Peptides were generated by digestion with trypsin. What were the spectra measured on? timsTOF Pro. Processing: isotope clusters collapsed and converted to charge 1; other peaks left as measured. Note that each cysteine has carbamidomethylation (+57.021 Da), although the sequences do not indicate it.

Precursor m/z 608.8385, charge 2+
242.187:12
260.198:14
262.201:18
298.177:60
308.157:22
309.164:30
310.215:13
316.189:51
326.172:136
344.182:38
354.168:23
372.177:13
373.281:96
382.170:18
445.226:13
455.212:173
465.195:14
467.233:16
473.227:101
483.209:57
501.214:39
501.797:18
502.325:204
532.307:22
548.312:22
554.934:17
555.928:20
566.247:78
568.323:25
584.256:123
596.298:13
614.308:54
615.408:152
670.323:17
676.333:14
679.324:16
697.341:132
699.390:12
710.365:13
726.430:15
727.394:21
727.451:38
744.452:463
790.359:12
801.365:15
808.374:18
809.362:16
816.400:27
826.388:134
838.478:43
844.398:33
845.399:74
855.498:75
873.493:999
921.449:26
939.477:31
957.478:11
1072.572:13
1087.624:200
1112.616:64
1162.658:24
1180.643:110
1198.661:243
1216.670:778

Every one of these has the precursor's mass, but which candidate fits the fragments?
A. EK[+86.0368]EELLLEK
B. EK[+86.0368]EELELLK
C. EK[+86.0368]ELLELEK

Answer: B (EK[+86.0368]EELELLK). Matched ions (b and y): 7 for A, 11 for B and 7 for C.

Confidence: 0.90
Matched peaks: y2-H2O = 242.19 | y2 = 260.20 | a2 = 316.19 | b2-H2O = 326.17 | b2 = 344.18 | EEL-H2O internal = 354.17 | EEL internal = 372.18 | y3 = 373.28 | a3 = 445.23 | b3-H2O = 455.21 | b3 = 473.23 | y4 = 502.33 | b4-H2O = 584.26 | y5 = 615.41 | b5-H2O = 697.34 | y6 = 744.45 | a6 = 816.40 | b6-H2O = 826.39 | b6 = 844.40 | y7 = 873.49 | b7-H2O = 939.48 | b7 = 957.48 | y8 = 1087.62 | precursor = 1216.67